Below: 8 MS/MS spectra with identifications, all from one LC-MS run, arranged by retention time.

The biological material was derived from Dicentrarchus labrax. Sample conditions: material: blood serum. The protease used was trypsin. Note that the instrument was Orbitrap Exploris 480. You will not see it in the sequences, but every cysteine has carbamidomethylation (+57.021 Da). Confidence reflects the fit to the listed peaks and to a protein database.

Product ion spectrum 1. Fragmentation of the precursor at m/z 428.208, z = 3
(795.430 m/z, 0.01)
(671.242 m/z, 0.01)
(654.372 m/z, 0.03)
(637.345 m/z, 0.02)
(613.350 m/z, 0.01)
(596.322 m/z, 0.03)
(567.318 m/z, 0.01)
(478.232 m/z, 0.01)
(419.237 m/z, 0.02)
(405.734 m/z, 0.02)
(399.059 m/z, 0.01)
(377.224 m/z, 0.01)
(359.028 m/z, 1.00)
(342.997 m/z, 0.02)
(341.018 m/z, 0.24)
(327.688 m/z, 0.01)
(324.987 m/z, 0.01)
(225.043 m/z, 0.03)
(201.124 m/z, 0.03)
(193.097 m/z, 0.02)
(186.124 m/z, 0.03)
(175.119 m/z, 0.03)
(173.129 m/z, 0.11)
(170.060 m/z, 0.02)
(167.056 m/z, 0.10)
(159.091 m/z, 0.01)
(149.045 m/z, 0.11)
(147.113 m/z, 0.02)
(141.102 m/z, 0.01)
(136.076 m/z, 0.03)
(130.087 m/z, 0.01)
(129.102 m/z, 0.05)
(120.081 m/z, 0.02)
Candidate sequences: {"NVNCDLYEKK": 0.90}
Theoretical neutral mass: 1281.6023 Da
Share of listed intensity explained: 8%
Protein match: Macrophage stimulating 1 (mst1, A0A8P4K5J9)
Residues whose order the peaks leave open: N1-N3, D5-L6, Y7-K9
Ions assigned: y1 at 147.11, y4 at 567.32, y6 at 795.43, y7++ at 478.23, y1-H2O at 129.10, y1-NH3 at 130.09, a2 at 186.12, Imm-Y at 136.08

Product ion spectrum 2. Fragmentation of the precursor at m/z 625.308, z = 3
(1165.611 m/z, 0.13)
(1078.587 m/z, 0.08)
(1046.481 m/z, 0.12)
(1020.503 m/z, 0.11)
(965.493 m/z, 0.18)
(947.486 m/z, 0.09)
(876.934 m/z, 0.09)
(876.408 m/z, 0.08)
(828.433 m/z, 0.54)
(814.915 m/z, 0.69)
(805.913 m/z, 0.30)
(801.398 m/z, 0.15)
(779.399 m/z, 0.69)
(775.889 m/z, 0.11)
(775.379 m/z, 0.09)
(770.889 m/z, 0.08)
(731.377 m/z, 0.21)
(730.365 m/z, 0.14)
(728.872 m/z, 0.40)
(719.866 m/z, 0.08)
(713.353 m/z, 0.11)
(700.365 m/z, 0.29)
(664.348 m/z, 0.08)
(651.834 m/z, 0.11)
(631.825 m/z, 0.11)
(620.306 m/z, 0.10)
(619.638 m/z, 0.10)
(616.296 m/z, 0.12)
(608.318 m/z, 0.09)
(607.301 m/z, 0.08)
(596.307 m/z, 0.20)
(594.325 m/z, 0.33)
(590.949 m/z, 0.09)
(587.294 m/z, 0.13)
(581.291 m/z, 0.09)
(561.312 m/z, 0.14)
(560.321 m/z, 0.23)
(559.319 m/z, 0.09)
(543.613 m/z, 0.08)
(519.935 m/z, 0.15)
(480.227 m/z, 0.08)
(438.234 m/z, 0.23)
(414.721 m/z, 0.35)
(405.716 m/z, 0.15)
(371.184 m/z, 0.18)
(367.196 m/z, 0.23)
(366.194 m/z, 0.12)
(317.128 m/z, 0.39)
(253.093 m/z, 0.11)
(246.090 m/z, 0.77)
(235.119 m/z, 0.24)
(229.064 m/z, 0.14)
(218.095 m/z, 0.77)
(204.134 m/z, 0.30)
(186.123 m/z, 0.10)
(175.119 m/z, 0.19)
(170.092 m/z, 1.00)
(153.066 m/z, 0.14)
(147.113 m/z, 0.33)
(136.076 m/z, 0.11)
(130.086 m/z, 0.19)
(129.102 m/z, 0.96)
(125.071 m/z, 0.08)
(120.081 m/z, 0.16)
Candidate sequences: {"NMATGPHSIHPHGVAYGK": 0.99}
Theoretical neutral mass: 1872.9053 Da
Share of listed intensity explained: 69%
Protein match: ferroxidase (f5, A0A8C4P120)
Residues whose order the peaks leave open: G13-V14
Ions assigned: y1 at 147.11, y2 at 204.13, y3 at 367.20, y4 at 438.23, y6 at 594.33, y7 at 731.38, y7++ at 366.19, y8 at 828.43, y8++ at 414.72, y9 at 965.49, y10 at 1078.59, y11 at 1165.61, y12++ at 651.83, y13++ at 700.37, y14++ at 728.87, y15++ at 779.40, y15+++ at 519.94, y16++ at 814.92, y16+++ at 543.61, y17+++ at 587.29, b2 at 246.09, b3 at 317.13, b10 at 1046.48, y1-H2O at 129.10, y1-NH3 at 130.09, y2-H2O at 186.12, y14-H2O++ at 719.87, y15-NH3++ at 770.89, y16-H2O++ at 805.91, b2-NH3 at 229.06, a2 at 218.10, prec-NH3+++ at 619.64, int. PH at 235.12, Imm-Y at 136.08

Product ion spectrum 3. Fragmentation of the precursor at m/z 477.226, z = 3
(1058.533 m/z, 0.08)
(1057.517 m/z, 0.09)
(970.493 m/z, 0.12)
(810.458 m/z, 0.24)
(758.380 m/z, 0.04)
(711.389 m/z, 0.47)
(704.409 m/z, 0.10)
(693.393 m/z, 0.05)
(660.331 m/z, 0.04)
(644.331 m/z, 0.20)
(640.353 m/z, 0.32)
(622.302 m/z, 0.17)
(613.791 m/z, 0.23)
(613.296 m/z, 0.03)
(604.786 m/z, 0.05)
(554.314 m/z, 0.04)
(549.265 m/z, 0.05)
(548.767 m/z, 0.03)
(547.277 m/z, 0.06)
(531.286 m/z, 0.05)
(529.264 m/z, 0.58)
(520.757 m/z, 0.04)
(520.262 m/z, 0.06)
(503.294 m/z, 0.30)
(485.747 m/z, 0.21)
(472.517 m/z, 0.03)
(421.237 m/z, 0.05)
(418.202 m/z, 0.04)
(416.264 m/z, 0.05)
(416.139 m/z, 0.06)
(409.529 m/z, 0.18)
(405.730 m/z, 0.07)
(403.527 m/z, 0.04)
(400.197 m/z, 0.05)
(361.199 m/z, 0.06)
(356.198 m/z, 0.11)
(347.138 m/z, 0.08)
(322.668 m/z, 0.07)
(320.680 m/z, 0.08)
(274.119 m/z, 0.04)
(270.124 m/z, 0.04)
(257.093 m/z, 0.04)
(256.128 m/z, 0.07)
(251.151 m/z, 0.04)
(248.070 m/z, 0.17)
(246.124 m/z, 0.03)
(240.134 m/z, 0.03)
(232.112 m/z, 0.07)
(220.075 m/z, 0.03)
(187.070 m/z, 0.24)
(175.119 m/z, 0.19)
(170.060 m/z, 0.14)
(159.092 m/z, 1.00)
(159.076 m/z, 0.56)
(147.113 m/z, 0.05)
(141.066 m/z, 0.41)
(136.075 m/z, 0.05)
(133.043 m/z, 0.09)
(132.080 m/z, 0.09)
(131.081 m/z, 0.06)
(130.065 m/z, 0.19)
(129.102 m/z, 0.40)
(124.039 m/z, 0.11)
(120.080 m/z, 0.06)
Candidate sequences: {"GEWSCVAHSQLR": 0.99}
Theoretical neutral mass: 1428.6568 Da
Share of listed intensity explained: 63%
Protein match: Fibronectin (fn1b, A0A8C4NUH6)
Residues whose order the peaks leave open: G1-E2, Q10-L11
Ions assigned: y1 at 175.12, y3 at 416.26, y4 at 503.29, y5 at 640.35, y5++ at 320.68, y6 at 711.39, y6++ at 356.20, y7 at 810.46, y7++ at 405.73, y8 at 970.49, y8++ at 485.75, y9 at 1057.52, y9++ at 529.26, y10++ at 622.30, b2 at 187.07, y9-H2O++ at 520.26, y10-H2O++ at 613.30, y10-NH3++ at 613.79, a2 at 159.08, int. SC-CO at 220.08, int. WS-CO at 246.12, int. SC at 248.07, int. WS at 274.12, int. SCV at 347.14, Imm-C(cam) at 133.04, Imm-W at 159.09

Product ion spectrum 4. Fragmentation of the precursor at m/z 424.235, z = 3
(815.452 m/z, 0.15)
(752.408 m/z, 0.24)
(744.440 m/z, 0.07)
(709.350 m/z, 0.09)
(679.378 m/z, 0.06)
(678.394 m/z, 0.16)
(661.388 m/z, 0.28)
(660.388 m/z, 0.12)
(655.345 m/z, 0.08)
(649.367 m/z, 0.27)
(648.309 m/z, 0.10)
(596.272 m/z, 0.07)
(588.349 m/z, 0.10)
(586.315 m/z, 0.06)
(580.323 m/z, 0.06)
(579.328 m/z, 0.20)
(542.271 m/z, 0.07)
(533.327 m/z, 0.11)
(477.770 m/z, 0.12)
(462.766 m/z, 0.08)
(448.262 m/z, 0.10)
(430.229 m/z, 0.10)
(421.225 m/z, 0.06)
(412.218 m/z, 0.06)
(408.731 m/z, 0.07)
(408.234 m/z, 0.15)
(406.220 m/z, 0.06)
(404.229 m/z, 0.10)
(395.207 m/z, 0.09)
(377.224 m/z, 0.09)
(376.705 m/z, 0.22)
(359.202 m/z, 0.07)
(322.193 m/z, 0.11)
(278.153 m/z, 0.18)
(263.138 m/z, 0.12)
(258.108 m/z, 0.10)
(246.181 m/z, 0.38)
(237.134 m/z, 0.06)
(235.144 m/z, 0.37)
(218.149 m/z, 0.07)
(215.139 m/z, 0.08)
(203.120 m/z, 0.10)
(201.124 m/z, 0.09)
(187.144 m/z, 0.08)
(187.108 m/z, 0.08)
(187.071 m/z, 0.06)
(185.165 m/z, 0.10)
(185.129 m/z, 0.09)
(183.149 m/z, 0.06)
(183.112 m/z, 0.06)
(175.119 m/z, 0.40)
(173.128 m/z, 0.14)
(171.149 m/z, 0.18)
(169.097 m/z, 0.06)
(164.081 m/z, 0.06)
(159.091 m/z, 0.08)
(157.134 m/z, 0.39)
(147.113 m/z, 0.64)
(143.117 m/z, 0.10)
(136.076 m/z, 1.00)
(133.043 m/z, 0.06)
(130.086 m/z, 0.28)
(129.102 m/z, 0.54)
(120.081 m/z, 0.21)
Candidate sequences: {"VDAAVHVSFIGR": 0.90}
Theoretical neutral mass: 1269.6830 Da
Share of listed intensity explained: 15%
Protein match: Matrix metallopeptidase 30 (mmp30, A0A8C4EDA1)
Residues whose order the peaks leave open: D2-V5, S8-G11
Ions assigned: y1 at 175.12, y5 at 579.33, y6 at 678.39, y7 at 815.45, y7++ at 408.23, y11++ at 586.32, y6-H2O at 660.39, a2 at 187.11, Imm-F at 120.08

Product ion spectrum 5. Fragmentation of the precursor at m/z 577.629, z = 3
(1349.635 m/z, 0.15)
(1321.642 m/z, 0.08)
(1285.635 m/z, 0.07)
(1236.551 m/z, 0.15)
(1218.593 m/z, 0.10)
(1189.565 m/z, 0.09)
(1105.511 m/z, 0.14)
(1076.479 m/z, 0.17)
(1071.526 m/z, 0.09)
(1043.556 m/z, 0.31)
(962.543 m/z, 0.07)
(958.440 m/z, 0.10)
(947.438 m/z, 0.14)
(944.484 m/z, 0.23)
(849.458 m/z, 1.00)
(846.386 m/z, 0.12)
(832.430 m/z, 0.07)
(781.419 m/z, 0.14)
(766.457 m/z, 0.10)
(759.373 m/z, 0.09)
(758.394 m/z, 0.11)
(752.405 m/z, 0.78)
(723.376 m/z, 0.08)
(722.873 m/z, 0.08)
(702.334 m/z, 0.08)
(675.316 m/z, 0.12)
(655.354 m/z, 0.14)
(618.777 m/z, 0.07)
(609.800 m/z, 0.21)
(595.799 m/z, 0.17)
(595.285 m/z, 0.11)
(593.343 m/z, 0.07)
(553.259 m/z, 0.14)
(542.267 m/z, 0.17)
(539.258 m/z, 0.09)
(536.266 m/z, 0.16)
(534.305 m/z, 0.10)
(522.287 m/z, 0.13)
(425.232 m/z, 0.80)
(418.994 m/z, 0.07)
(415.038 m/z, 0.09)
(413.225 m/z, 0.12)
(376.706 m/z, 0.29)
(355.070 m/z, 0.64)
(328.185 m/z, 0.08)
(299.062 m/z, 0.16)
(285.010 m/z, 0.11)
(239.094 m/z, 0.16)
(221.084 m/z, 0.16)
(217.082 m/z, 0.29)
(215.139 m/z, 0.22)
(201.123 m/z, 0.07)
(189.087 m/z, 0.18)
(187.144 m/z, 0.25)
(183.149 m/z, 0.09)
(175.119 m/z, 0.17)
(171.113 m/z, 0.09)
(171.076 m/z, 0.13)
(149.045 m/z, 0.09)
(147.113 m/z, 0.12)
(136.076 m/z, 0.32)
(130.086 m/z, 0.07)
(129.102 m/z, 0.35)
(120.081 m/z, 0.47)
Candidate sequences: {"LTIDVLETSCHVTSR": 0.99}
Theoretical neutral mass: 1729.8669 Da
Share of listed intensity explained: 11%
Residues whose order the peaks leave open: L1-T2, D4-V5, S9-S14
Ions assigned: y1 at 175.12, y7 at 846.39, y8 at 947.44, y9 at 1076.48, y10 at 1189.57, y10++ at 595.29, y12++ at 702.33, b2 at 215.14, a2 at 187.14

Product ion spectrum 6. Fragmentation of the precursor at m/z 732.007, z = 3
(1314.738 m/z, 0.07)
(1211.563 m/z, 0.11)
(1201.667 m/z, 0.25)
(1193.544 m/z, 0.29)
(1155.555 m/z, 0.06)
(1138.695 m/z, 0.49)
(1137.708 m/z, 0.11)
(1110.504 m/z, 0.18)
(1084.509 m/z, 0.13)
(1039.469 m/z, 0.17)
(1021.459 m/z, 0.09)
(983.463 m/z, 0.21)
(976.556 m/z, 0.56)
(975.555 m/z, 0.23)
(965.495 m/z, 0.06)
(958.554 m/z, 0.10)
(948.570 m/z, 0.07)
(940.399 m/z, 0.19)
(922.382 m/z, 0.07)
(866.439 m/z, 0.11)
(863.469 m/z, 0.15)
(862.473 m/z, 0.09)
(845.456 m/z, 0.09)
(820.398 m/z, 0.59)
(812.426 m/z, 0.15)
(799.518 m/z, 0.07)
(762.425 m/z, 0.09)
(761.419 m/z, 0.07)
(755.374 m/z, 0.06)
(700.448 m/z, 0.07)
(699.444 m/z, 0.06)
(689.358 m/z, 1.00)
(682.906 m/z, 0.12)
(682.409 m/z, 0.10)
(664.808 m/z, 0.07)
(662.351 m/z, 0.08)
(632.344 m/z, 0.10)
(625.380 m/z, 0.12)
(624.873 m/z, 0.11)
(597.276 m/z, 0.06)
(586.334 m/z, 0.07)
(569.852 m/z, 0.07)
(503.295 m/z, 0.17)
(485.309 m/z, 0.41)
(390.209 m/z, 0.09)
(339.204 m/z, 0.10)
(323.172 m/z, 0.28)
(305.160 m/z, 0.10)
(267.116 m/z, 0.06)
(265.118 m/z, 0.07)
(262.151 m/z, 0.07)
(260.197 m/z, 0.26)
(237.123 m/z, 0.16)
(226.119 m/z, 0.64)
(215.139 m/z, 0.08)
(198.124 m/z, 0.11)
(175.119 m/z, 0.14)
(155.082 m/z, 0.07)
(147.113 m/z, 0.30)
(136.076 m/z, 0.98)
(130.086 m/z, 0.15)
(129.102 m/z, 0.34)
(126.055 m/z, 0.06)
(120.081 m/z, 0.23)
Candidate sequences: {"DTQEIHDTVATYMGELQSR": 0.99}
Theoretical neutral mass: 2193.0008 Da
Share of listed intensity explained: 40%
Residues whose order the peaks leave open: D1-T8
Ions assigned: y1 at 175.12, y2 at 262.15, y3 at 390.21, y4 at 503.30, y5 at 632.34, y6 at 689.36, y7 at 820.40, y8 at 983.46, y9 at 1084.51, y10 at 1155.56, b8 at 940.40, b9 at 1039.47, b10 at 1110.50, b11 at 1211.56, b8-H2O at 922.38, b9-H2O at 1021.46, b11-H2O at 1193.54, b11-H2O++ at 597.28, Imm-Y at 136.08

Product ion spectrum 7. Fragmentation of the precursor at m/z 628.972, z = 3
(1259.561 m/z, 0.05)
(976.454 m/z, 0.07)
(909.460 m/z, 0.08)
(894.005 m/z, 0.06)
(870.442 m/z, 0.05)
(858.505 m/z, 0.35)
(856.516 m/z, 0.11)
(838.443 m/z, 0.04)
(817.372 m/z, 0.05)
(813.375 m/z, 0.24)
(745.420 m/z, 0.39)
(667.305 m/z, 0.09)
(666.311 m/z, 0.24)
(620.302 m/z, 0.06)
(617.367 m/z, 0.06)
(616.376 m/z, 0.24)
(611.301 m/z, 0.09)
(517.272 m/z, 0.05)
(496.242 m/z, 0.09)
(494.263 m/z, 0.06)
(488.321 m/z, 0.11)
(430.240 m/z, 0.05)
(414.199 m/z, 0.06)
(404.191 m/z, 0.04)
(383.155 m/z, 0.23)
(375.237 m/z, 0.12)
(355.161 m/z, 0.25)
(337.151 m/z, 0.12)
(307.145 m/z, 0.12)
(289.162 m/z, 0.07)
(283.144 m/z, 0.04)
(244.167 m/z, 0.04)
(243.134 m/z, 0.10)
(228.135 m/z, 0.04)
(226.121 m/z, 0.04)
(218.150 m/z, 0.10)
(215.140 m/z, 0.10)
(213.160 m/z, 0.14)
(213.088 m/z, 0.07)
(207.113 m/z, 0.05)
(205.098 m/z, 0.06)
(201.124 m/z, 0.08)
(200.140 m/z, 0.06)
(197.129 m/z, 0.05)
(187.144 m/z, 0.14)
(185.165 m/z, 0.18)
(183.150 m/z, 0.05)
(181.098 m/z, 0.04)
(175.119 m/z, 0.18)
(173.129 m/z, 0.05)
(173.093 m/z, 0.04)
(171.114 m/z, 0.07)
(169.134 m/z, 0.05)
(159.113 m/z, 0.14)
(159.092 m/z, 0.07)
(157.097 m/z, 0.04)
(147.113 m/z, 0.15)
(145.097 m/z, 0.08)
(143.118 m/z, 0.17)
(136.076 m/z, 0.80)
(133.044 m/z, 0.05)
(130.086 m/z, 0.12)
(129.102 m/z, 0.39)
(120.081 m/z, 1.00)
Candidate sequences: {"VILGQDPDAYFGDFEAK": 0.99}
Theoretical neutral mass: 1883.8941 Da
Share of listed intensity explained: 46%
Protein match: Pentraxin family member (LOC127356681, A0A8C4I259)
Residues whose order the peaks leave open: V1-I2, L3-D6, P7-D8, G12-D13, F14-E15
Ions assigned: y1 at 147.11, y2 at 218.15, y4 at 494.26, y6 at 666.31, y7 at 813.38, y8 at 976.45, y11 at 1259.56, b2 at 213.16, b8 at 838.44, b9 at 909.46, y1-H2O at 129.10, y1-NH3 at 130.09, y2-H2O at 200.14, y2-NH3 at 201.12, a2 at 185.17, int. LGQD at 414.20, Imm-F at 120.08, Imm-Y at 136.08

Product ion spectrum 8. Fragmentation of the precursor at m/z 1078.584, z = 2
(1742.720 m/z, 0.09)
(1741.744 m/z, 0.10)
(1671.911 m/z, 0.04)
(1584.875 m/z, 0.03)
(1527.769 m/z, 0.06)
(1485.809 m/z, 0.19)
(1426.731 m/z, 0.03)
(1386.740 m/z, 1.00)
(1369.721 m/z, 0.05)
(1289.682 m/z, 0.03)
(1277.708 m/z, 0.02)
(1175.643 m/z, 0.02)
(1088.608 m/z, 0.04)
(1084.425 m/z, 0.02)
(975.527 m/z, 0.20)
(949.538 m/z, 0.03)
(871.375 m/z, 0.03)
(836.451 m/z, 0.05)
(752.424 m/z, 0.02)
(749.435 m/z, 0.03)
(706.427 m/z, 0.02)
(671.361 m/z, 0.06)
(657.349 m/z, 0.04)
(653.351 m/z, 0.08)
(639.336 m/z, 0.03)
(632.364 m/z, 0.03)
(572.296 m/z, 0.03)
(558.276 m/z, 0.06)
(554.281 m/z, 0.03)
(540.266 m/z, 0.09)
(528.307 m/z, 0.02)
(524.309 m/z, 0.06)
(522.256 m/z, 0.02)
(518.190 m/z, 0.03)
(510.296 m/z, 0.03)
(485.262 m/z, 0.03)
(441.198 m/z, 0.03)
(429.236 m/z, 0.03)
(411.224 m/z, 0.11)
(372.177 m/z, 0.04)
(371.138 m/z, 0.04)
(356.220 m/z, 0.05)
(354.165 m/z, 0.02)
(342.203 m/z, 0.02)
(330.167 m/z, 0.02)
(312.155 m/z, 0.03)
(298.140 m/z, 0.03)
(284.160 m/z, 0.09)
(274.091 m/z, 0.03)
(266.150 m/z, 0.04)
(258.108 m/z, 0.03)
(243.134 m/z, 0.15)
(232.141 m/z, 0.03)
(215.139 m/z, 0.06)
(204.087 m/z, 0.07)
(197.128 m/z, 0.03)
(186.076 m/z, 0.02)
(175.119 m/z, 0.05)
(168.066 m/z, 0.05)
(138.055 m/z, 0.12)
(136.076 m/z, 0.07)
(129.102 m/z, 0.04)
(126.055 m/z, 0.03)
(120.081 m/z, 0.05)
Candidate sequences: {"IELESVVPNSLPETFINVR": 0.99}
Theoretical neutral mass: 2155.1525 Da
Share of listed intensity explained: 60%
Protein match: Complement component c3b, tandem duplicate 1 (LOC127354096, A0A8C4GSL5)
Residues whose order the peaks leave open: I1-E2, P12-E13, T14-V18
Ions assigned: y1 at 175.12, y6 at 749.44, y8 at 975.53, y9 at 1088.61, y10 at 1175.64, y11 at 1289.68, y12 at 1386.74, y13 at 1485.81, y14 at 1584.88, y15 at 1671.91, y15++ at 836.45, b2 at 243.13, b3 at 356.22, b4 at 485.26, b5 at 572.30, b6 at 671.36, y12-NH3 at 1369.72, b5-H2O at 554.28, b6-H2O at 653.35, b7-H2O at 752.42, a2 at 215.14, int. VP at 197.13, int. LES-H2O at 312.16, int. LES at 330.17, int. ELE-H2O at 354.17, int. ELE at 372.18, int. LESV at 429.24, Imm-F at 120.08
Likely interfering peptide: EMQEITSDFQIGFGSIVEK (2+), giving b4 at 518.19, y6 at 632.36, y9 at 949.54, y13 at 1426.73, y14 at 1527.77